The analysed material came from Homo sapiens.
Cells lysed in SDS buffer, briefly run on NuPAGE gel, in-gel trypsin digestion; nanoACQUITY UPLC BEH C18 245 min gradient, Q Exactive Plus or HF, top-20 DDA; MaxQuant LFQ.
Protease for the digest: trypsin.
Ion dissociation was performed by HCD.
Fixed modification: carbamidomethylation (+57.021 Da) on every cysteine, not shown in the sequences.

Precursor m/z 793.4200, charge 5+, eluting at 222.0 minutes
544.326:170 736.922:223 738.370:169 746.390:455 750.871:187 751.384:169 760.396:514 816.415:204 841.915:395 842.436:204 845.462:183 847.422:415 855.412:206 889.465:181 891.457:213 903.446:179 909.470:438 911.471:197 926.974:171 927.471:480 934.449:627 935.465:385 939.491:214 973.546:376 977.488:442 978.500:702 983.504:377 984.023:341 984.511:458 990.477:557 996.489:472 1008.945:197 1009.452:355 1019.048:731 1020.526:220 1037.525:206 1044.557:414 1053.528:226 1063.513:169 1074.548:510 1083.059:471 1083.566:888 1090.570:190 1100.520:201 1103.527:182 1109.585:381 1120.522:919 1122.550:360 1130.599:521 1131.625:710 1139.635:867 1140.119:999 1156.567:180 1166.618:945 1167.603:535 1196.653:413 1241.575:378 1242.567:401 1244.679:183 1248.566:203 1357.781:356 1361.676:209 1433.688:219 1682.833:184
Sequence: LSAQLTHASSLGYNGAILQALAVHLALQGESSSEHFLK at M+1 - 70%; else LSAQLTHASSLGYNGAILQ(deam)ALAVHLALQGESSSEHFLK - 10%; else LSAQLTHASSLGYN(deam)GAILQALAVHLALQGESSSEHFLK - 5%
Protein match: ADP-ribosylhydrolase ARH3 (ADPRS, Q9NX46); Position in protein: 176-213; Taxon: Homo sapiens; Observed mass: 3962.064 Da (M+1 peak)
Interpreted peaks, taking the likeliest candidate: 544.326 (y4), 750.871 (b15²⁺), 760.396 (y6), 841.915 (y15²⁺), 847.422 (y7), 891.457 (y16²⁺), 909.470 (b9), 926.974 (y17²⁺), 927.471 (y17²⁺ isotope), 934.449 (y8), 978.500 (b10-H2O), 983.504 (y18²⁺), 996.489 (b10), 1019.048 (y19²⁺), 1063.513 (y9), 1074.548 (y20-NH3²⁺), 1083.059 (y20²⁺), 1083.566 (y20²⁺ isotope), 1109.585 (b11), 1120.522 (y10), 1130.599 (y21-H2O²⁺), 1131.625 (b23-H2O²⁺), 1139.635 (y21²⁺), 1166.618 (b12), 1248.566 (y11), 1361.676 (y12), 1682.833 (y15)